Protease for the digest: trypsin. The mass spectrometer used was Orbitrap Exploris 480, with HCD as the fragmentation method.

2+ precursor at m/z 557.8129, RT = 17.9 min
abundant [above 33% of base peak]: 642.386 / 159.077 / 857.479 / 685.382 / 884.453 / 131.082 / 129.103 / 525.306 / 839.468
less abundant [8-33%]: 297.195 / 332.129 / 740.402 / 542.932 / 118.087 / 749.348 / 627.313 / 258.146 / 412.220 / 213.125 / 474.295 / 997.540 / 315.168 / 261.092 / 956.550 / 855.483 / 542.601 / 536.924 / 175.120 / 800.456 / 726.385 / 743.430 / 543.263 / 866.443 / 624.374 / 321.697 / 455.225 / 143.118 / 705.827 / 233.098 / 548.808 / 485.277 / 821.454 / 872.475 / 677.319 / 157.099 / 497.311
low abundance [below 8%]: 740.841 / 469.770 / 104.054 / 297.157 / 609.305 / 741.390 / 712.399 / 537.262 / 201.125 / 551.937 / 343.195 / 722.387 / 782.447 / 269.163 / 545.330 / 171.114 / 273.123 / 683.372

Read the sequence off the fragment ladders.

For the precursor at m/z 557.8129 in charge state 2+, the neutral mass is 1113.611 Da.

y ladder, starting at 19.018 for water plus a proton, read from the C-terminus:
y1 118.087: +99.069 = V
y(n) 474.295: +356.208 = an unassigned stretch
y(n) 545.330: +71.035 = A
y(n) 642.386: +97.056 = P
y(n) 743.430: +101.044 = T
y(n) 800.456: +57.026 = G
y(n) 857.479: +57.023 = G
y(n) 956.550: +99.071 = V
From the last y ion to the intact peptide (MH+): 158.07 = a gap that fits A + S, or G + T (order open)

b-ion ladder, read starting at the N-terminus, from a single proton (1.007):
b2 159.077: +158.070 = a gap that fits A + S, or G + T (order open)
b3 258.146: +99.069 = V
b4 315.168: +57.022 = G
b(n) 884.453: +569.285 = an unassigned stretch
b(n) 997.540: +113.087 = L/I
Last b ion to MH+ minus water: 99.07 = V

Between the cleavages of b 884.453 and y 474.295, by the precursor mass: 243.12 = a gap that fits D + K, or R + S (order open)

These singly charged ions give only part of the sequence: [158.070]VGGTPA[243.12]LV. L is written for L/I.

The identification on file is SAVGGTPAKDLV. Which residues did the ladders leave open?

SA accounts for the 158.070 gap (calc. 158.069).
KD accounts for the 243.12 gap (calc. 243.122).
Total: 1113.603 Da calculated, 1113.611 Da from the precursor.

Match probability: 99%
Explained peaks: {"118.087": "y1", "474.295": "y4", "545.330": "y5", "642.386": "y6", "321.697": "y6 2+", "743.430": "y7", "800.456": "y8", "857.479": "y9", "956.550": "y10", "159.077": "b2", "258.146": "b3", "315.168": "b4", "884.453": "b10", "997.540": "b11", "624.374": "y6-H2O", "782.447": "y8-H2O", "839.468": "y9-H2O", "469.770": "y10-H2O 2+", "297.157": "b4-H2O", "455.225": "b6-H2O", "866.443": "b10-H2O", "131.082": "a2", "548.808": "precursor-H2O 2+", "129.103": "VG-CO internal", "143.118": "AV-CO internal", "157.099": "VG internal", "171.114": "AV internal", "297.195": "PAK internal", "412.220": "PAKD internal", "525.306": "PAKDL internal"}